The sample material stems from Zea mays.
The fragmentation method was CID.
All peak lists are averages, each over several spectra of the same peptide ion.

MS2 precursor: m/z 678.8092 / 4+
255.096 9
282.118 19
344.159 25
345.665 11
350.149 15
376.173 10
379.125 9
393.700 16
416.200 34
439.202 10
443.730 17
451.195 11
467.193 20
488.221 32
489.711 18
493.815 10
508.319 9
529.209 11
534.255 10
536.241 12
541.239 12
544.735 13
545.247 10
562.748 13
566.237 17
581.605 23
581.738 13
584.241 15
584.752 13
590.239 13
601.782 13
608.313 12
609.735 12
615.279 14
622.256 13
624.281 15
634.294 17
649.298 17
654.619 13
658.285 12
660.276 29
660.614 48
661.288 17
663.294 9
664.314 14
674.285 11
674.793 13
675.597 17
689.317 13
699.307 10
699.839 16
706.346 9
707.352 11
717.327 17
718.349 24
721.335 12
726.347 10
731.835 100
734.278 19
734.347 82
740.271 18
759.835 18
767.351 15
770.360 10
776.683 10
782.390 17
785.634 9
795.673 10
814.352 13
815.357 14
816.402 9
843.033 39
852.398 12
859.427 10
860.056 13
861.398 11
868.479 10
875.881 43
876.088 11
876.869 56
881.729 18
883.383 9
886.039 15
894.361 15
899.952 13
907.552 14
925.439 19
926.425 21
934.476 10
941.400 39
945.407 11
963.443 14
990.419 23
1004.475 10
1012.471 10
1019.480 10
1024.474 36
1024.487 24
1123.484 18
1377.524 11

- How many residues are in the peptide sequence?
  Number of residues: 25.

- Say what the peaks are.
  534.255 [y4]; 649.298 [y5 +D]; 925.439 [y7 +LY]; 1024.487 [y8 +V]; 731.835 [y12^2]; 488.221 [y12^3]; 767.351 [y13^2 +A]; 875.881 [y15^2 +GC(+57.02)]; 584.241 [y15^3]; 941.400 [y16^2 +M]; 660.276 [y17^3 +P]; 1123.484 [y20^2 +PGL]; 843.033 [y23^3 +SGH]; 467.193 [b5]; 734.347 [b8 +PGL]; 416.200 [b9^2 +P]; 1019.480 [b11 +MG]; 590.239 [b12^2 +C(+57.02)]; 674.285 [b14^2 +AP]; 894.361 [b18^2]; 634.294 [b19^3 +L]; 674.793 [y11-17^2]; 699.839 [y12-64^2]; 255.096 [b3-18]; 717.327 [b8-17]; 814.352 [b9-17]; 945.407 [b10-17]; 581.738 [b12-17^2]; 439.202 [a5]; 706.346 [a8]; 282.118 [internal SGH]; 660.614 [y17^3 M+1]

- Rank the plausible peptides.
  ANSGHPGLPMGC(+57.02)APM(+15.99)GHVLYDEVMR [99%]

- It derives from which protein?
  Transketolase, chloroplastic (Q7SIC9), residues 34 to 58.

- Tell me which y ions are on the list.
  y4, y5, y7, y8, y12, y13, y15, y16, y17, y20 and y23.